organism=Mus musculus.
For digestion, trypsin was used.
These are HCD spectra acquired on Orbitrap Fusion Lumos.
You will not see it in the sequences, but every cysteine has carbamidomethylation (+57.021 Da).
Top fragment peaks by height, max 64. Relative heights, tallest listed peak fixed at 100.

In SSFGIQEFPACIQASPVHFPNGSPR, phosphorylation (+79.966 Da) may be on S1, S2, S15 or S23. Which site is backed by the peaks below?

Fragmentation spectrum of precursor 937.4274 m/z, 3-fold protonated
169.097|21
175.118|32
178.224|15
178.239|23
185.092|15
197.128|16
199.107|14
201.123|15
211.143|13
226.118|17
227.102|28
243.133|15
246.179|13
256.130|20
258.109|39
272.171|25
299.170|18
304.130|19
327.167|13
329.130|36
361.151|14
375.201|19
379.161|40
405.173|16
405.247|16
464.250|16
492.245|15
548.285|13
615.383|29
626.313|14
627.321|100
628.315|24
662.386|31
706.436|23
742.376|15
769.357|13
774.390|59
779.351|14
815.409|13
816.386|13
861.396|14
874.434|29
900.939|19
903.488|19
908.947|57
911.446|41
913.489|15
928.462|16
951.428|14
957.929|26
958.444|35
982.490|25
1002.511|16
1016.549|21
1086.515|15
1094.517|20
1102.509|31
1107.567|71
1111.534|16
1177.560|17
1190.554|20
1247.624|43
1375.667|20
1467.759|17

The residue carrying it is S15: SSFGIQEFPACIQAS[+79.9663]PVHFPNGSPR. Agreement with y6 at 627.321, y7 at 774.390 and y10 at 1107.567 is found for S15 but not for S23. Looking at b4 at 379.161, b5 at 492.245 and y17²⁺ at 957.929, the match is with S15, not with S2. S15 fits b4 at 379.161, b5 at 492.245 and y17²⁺ at 957.929; the alternative, S1, fails to.

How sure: almost certain
Labelled peaks: y1 at 175.118, y2 at 272.171, y6 at 627.321, y7 at 774.390, y8 at 911.446, y10 at 1107.567, y17²⁺ at 957.929, b4 at 379.161, b5 at 492.245, y12-H3PO4 at 1247.624, y17-H3PO4²⁺ at 908.947, y18-H3PO4²⁺ at 982.490, b3-H2O at 304.130, b4-H2O at 361.151, b22-H3PO4²⁺ at 1177.560, a5 at 464.250, int(GIQ) at 299.170, int(PAC) at 329.130